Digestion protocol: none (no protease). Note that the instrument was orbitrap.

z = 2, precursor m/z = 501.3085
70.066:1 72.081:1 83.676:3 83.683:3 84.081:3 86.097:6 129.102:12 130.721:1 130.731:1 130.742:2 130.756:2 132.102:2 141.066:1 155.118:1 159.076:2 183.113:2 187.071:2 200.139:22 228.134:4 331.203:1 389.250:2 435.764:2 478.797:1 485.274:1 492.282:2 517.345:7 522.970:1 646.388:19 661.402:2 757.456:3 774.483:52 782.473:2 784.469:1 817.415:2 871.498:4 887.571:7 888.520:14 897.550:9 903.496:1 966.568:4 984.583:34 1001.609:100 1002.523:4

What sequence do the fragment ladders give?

The neutral mass is 1000.602 Da for the 2+ precursor at m/z 501.3085.

Starting from water plus a proton (19.018), the y series reads from the C-terminus:
y1 132.102: +113.084 = L/I
y3 389.250: +257.148 = possibly E + K, or R + T
y4 517.345: +128.095 = K
y5 646.388: +129.043 = E
y6 774.483: +128.095 = K
y7 887.571: +113.088 = L/I
Going from the last y ion to the whole peptide (MH+): 114.04 = N

b ladder from the N-terminus, baseline proton = 1.007:
b2 228.134: +227.127 = possibly A + R, or L/I + N, or Q + V
b4 485.274: +257.140 = possibly E + K, or R + T

Partial sequence: NLKEK[gap 257.148]L. L is written for L/I.

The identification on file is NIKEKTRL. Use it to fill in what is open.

257.148: TR, 257.149 by calculation
Whole peptide: calculated 1000.603 Da, measured 1000.602.

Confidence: 0.99
Labelled peaks: {"imm(K-NH3)": 84.081, "imm(L/I)": 86.097, "y1": 132.102, "a2": 200.139, "b2": 228.134, "y3": 389.250, "b7^2": 435.764, "b4": 485.274, "y4": 517.345, "y5": 646.388, "y6-NH3": 757.456, "y6": 774.483, "y7": 887.571, "p": 1001.609}